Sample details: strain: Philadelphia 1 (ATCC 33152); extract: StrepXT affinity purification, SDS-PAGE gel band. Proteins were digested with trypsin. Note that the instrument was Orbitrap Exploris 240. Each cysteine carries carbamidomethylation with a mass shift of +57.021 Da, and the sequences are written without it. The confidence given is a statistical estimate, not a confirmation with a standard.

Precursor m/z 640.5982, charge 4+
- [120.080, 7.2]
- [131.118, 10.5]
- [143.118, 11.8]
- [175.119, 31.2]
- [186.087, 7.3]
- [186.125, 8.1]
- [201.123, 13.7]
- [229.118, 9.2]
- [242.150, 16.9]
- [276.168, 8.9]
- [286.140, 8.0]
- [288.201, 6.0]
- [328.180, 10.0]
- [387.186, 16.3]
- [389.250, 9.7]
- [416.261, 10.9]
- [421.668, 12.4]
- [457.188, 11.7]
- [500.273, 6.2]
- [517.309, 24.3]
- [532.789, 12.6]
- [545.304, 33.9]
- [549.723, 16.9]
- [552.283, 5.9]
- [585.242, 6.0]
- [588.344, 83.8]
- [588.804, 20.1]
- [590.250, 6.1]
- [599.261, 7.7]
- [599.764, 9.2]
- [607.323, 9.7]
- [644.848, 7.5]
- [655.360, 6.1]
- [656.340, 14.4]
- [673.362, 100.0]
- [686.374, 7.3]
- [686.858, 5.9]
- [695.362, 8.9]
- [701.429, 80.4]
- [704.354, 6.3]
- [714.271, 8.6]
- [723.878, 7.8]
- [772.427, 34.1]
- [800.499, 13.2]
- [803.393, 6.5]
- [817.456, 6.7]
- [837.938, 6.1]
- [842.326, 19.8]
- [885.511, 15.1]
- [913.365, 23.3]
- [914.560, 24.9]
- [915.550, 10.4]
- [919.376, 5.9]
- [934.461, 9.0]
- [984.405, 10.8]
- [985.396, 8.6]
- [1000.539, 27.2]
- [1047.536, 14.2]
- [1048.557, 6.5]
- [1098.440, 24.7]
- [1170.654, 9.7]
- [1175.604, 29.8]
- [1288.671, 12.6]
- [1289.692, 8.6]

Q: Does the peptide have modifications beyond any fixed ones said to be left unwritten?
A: None to report.

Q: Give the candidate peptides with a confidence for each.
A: LQVEHPITEQITGIDLVQEQIR
Match probability: 99%
Other possibilities: nothing close

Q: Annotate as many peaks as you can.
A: 175.12 y_1; 201.12 int(VE-28); 229.12 int(VE); 242.15 b_2; 286.14 int(GID); 288.20 y_2; 328.18 y_5-18^2; 387.19 int(TGID); 416.26 y_3; 545.30 y_4; 607.32 b_5; 644.85 b_11^2; 656.34 y_5-17; 673.36 y_5; 686.86 b_12-17^2; 723.88 b_13^2; 772.43 y_6; 817.46 b_7; 837.94 b_15^2; 885.51 y_7; 1000.54 y_8; 1047.54 b_9; 1170.65 y_10; 1175.60 b_10

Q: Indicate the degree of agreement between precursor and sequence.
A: Against the calculated m/z of 640.5999, the error is -2.6 ppm.

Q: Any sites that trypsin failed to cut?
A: No, none.

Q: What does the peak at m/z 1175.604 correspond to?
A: The ion b_10 gives the peak at m/z 1175.604; it corresponds to the first 10 residues (LQVEHPITEQ), charge 1+.

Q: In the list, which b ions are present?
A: b2, b5, b7, b9, b10, b11, b13 and b15.